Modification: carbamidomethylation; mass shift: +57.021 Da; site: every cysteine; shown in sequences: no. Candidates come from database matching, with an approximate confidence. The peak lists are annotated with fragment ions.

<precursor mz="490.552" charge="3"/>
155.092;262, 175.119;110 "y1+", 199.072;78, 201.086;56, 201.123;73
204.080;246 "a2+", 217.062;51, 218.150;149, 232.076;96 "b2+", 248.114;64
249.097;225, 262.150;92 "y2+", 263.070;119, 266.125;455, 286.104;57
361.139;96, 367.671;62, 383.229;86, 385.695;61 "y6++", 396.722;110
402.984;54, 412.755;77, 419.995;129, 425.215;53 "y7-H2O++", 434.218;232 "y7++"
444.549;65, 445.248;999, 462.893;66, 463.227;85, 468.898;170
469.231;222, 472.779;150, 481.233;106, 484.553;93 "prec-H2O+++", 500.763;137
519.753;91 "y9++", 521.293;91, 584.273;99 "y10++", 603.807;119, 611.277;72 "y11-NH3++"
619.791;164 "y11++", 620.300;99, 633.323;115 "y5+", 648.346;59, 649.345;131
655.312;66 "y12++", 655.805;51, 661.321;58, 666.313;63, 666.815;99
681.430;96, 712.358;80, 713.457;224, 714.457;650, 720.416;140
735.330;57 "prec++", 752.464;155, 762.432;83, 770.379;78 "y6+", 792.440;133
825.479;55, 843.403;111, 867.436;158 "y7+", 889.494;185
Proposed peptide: CAAEGNPHELESR
Confidence: near certain
Not ruled out: none close
Chemical formula: C58H92N20O23S
Theoretical neutral mass: 1468.6365 Da
Backbone bonds with an ion: 9 of 12

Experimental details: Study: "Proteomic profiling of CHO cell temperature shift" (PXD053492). Sample origin: Cricetulus griseus. Conditions of this sample: strain: CHO-K1 (monoclonal antibody producing); material: cells; medium: SFM-II; treatment: 37 °C (no shift). Proteins were subjected to digestion with trypsin. Instrument: Orbitrap Eclipse, HCD.